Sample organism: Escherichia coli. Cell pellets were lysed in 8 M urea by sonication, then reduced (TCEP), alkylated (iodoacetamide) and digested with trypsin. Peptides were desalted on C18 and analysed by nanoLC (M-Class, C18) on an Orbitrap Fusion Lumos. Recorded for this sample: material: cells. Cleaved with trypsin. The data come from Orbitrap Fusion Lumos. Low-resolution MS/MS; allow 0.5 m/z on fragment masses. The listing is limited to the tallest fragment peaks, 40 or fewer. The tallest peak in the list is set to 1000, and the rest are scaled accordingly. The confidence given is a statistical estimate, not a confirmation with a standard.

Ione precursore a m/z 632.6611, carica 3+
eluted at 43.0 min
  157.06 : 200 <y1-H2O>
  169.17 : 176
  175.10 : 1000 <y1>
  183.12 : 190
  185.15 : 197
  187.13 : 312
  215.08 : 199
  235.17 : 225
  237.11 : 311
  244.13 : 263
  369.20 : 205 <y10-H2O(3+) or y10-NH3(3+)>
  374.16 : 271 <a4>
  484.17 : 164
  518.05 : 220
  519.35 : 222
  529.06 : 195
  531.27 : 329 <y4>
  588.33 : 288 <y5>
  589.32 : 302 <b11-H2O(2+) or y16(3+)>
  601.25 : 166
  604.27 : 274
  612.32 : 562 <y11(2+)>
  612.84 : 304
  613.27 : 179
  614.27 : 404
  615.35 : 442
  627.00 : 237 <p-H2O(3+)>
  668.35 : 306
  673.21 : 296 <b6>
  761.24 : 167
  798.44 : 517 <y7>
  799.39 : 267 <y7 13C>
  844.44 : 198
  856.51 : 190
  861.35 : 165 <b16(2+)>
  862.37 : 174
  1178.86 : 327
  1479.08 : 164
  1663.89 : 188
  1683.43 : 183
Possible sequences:
  ESANRDTAPRPLGLQDR - very likely, 90%
Calculated monoisotopic mass: 1894.9609 Da
Error: +0.3 ppm
Explained intensity: 42%
Bonds covered: 5 of 16
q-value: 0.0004
Organism: Escherichia coli
Precursor neutral mass: 1894.961 Da